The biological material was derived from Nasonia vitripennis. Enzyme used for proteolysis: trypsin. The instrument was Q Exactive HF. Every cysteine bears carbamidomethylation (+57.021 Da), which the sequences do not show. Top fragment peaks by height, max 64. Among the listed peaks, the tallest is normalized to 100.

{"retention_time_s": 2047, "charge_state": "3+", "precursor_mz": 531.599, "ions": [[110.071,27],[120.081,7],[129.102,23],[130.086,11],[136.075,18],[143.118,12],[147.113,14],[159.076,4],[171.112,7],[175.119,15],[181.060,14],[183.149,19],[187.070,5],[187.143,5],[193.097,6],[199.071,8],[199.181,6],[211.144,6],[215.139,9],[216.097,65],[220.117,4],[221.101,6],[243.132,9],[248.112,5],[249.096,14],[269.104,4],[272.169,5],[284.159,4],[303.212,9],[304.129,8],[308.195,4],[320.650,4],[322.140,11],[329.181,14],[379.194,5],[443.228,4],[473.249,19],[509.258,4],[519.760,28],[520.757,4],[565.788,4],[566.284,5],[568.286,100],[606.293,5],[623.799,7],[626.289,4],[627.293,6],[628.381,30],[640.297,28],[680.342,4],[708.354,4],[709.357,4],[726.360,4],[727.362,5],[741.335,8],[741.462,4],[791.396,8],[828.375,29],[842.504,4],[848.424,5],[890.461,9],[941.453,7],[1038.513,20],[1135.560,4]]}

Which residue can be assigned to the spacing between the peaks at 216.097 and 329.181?
It works out to 113.084, which fits leucine or isoleucine (L/I) (residue mass 113.084).

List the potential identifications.
SQLEPPISTPHCAR
Match confidence: secure, 99%
Close rivals: none close

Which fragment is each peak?
110.071 immonium H | 175.119 y1 | 183.149 int. PI-CO | 199.071 b2-NH3 | 211.144 int. PI | 215.139 int. LE-CO | 216.097 b2 | 243.132 int. LE | 308.195 int. PPI | 320.650 y5++ | 329.181 b3 | 519.760 y9++ | 568.286 y10++ | 623.799 y11-H2O++ | 640.297 y5 | 680.342 y12-H2O++ | 741.335 y6 | 828.375 y7 | 941.453 y8 | 1038.513 y9 | 1135.560 y10

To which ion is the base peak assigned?
The identity of the m/z 568.286 peak is y10++: the last 10 residues (PPISTPHCAR), charge 2+.

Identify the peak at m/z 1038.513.
m/z 1038.513 is labelled y9, which refers to the last 9 residues (PISTPHCAR), charge 1+.

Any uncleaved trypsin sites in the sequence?
No.

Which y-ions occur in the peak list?
y1, y5, y6, y7, y8, y9 and y10.